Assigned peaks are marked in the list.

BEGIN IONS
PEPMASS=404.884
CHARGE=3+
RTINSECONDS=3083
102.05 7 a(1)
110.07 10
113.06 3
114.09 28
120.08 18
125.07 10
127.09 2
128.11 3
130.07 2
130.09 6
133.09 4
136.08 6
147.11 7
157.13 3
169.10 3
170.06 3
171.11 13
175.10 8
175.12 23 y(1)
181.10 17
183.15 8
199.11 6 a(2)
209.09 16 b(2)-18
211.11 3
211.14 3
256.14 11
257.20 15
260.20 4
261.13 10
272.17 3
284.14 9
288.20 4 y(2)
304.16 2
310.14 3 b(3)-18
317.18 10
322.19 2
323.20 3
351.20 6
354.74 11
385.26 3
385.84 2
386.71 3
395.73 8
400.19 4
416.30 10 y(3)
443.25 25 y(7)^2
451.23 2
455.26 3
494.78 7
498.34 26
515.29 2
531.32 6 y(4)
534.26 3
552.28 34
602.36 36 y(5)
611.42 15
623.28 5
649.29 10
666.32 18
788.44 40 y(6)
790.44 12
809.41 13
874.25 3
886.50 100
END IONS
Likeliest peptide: EPTPWADKIR (confident, 99%)
Mods: none
Elemental formula: C55H85N15O16
Explained intensity: 25%
Cleavages seen: 7 of 9
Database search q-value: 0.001
Taxon: Drosophila melanogaster

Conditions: This one is from Drosophila melanogaster. Experimental condition: strain: w1118; material: sperm from seminal vesicles; time: 7 days old; medium: cornmeal medium. Peptides were generated by digestion with trypsin. Spectra from Q Exactive.